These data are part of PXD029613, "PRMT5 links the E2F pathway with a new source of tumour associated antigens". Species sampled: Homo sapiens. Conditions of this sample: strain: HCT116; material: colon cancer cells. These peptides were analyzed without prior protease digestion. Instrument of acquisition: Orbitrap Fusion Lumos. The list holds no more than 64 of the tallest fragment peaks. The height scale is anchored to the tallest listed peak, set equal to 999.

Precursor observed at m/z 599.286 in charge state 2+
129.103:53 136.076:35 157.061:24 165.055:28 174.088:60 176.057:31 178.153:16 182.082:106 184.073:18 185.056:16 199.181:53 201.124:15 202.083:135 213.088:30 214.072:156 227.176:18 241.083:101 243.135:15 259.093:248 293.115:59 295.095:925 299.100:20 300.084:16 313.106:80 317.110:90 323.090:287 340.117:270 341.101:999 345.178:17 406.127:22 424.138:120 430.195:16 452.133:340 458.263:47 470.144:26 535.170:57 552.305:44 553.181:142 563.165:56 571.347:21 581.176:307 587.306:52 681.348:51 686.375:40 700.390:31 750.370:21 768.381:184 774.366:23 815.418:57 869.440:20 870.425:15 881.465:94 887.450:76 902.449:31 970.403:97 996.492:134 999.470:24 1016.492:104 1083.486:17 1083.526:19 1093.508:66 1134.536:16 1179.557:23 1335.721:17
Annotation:
- 182.08: y1 +Y
- 552.31: y4 +KLE
- 681.35: y5 +E
- 768.38: y6 +S
- 881.47: y7 +L
- 996.49: y8 +D
- 1083.53: y9 +S
- 202.08: b2 +NS
- 317.11: b3 +D
- 430.20: b4 +L
- 774.37: b7 +SEK
- 887.45: b8 +L
- 1016.49: b9 +E
- 293.12: y2-H2O
- 750.37: y6-H2O
- 184.07: b2-H2O
- 185.06: b2-NH3
- 299.10: b3-H2O
- 300.08: b3-NH3
- 869.44: b8-H2O
- 870.43: b8-NH3
- 999.47: b9-NH3
- 174.09: a2
- 345.18: internal SEK
- 458.26: internal LSEK
- 136.08: Y immonium
Hits:
- NSDLSEKLEY	secure
From protein: Centromere protein F (CENPF, P49454)
Location: 1839-1848
Order taken from the database: none